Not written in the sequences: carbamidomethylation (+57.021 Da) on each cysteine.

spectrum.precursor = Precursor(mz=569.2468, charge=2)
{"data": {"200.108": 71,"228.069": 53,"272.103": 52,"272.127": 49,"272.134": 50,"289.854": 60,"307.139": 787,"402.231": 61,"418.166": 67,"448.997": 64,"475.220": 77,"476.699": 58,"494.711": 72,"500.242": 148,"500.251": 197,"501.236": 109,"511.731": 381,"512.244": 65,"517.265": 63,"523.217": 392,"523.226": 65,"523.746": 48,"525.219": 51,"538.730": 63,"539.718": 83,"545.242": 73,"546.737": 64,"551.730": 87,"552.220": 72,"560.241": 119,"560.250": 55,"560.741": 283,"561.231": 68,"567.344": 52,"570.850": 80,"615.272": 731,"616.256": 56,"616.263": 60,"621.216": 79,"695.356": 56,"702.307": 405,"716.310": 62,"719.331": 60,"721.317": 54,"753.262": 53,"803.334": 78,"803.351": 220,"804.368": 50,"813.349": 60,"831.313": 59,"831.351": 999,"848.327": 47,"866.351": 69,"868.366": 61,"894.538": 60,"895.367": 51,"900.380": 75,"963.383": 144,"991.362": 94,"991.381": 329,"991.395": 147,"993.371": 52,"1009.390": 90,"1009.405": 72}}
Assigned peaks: y2 +CK (307.139) | y4 +SE (523.217) | y6 +DD (753.262) | y7 +I (866.351) | y8^2 +R (511.731) | b2 +DR (272.134) | b4 +ID (500.242) | b5 +D (615.272) | b6 +S (702.307) | b7 +E (831.351) | b8 +C (991.381) | y5-NH3 (621.216) | b7-H2O (813.349) | a7 (803.351) | a8 (963.383) | parent-H2O^2 (560.241) | parent-NH3^2 (560.741)
Likeliest peptide: DRIDDSECK [99%]
Calculated mass: 1136.4768 Da; Intensity explained: 62%; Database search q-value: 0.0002; Protein's organism: Candidatus Lokiarchaeum; Stretches of unproven order: none

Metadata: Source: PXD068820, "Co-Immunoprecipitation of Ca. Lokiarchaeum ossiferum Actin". Organism(s): Candidatus Lokiarchaeum ossiferum. Conditions of this sample: material: formaldehyde-crosslinked cell lysate; treatment: IgG beads (control); extract: immunoprecipitation, on-bead digest. enzyme=trypsin. Note that the instrument was timsTOF HT.